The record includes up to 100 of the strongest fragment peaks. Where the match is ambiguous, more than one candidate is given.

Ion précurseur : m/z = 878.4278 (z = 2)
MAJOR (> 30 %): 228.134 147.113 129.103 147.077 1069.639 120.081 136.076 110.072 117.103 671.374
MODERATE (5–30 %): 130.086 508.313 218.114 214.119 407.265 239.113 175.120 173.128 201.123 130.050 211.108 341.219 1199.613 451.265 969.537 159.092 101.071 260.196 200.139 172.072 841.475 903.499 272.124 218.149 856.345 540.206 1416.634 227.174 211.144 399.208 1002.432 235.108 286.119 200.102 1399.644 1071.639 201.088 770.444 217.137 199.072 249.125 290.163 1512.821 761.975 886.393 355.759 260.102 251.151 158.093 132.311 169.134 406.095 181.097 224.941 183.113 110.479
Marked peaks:
y1	147.113
y2	260.196
y3	407.265
y4	508.313
y5	671.374
y6	770.444
y7	841.475
y8	969.537
b3	272.124
y1-18	129.103
y1-17	130.086
b6-17	540.206
immonium Q	101.071
immonium F	120.081
immonium Y	136.076
Match: GDVNGNTEQAVYTFLK (firm, 99%)
PTMs: none
Molecular formula: C77H118N20O27
Mass error: -3.7 ppm
Explained intensity: 31%
Bond coverage: 9 of 15
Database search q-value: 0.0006
Precursor neutral mass: 1754.841 Da

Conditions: Sample origin: Salmo salar. Conditions of this sample: material: blood serum. The peptides result from digestion with trypsin. Spectra from Q Exactive, fragmentation method HCD.